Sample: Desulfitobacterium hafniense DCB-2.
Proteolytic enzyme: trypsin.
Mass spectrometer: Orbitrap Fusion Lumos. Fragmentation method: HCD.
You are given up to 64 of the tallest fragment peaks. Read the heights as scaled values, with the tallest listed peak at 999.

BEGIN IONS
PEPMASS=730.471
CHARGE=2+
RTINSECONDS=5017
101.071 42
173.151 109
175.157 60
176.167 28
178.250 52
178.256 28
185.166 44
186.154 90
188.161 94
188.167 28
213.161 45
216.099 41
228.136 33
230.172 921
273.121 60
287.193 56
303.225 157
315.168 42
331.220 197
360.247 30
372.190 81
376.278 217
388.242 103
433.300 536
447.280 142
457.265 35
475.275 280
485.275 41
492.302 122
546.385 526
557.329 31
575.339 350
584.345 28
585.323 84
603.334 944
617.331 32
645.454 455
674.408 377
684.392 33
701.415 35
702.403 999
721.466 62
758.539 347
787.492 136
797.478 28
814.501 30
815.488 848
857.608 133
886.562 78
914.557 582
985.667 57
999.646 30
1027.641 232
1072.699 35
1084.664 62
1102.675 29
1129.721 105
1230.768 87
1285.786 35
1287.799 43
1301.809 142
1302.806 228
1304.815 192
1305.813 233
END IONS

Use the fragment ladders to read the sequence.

The precursor sits at m/z 730.471 with charge 2+, so the neutral mass is 1458.927 Da.

The y-ion series, read from the C-terminus, with a start of 19.018 (water plus a proton):
y1 376.278: +357.260 = K(+229.16)
y2 433.300: +57.022 = G
y3 546.385: +113.085 = L/I
y4 645.454: +99.069 = V
y5 758.539: +113.085 = L/I
y6 857.608: +99.069 = V
y7 985.667: +128.059 = Q
y8 1072.699: +87.032 = S
y9 1129.721: +57.022 = G
From the last y ion to the intact peptide (MH+): 330.21 = T with the terminal +229.16

We read the b series from the N-terminus, starting from a proton (1.007):
b1 331.220: +330.213 = T with the terminal +229.16
b2 388.242: +57.022 = G
b3 475.275: +87.033 = S
b4 603.334: +128.059 = Q
b5 702.403: +99.069 = V
b6 815.488: +113.085 = L/I
b7 914.557: +99.069 = V
b8 1027.641: +113.084 = L/I
b9 1084.664: +57.023 = G
Step from the final b ion to the whole peptide (MH+ - H2O): 357.26 = K(+229.16)

Record: peptide (tmt)-TGSQVIVLGK(tmt), matched; mass 1458.918 Da, calculated. Telling L from I takes more than these masses.

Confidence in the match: 99%
Assigned peaks: 702.403 is b5, 603.334 is b4, 230.172 is intact tag, 815.488 is b6, 914.557 is b7, 433.300 is y2, 546.385 is y3, 645.454 is y4, 674.408 is a5, 575.339 is a4, 758.539 is y5, 475.275 is b3, 1027.641 is b8, 376.278 is y1, 331.220 is b1, 303.225 is a1, 447.280 is a3, 787.492 is a6, 857.608 is y6, 1129.721 is y9, 388.242 is b2, 585.323 is b4-H2O, 372.190 is internal GSQV, 886.562 is a7, 721.466 is p-H2O²⁺, 1084.664 is b9, 273.121 is internal GSQ, 985.667 is y7, 213.161 is internal VI, 185.166 is internal VI-CO, 101.071 is imm. Q, 315.168 is internal SQV, 216.099 is internal SQ, 457.265 is b3-H2O, 1072.699 is y8, 684.392 is b5-H2O, 228.136 is internal QV, 999.646 is a8, 360.247 is a2, 797.478 is b6-H2O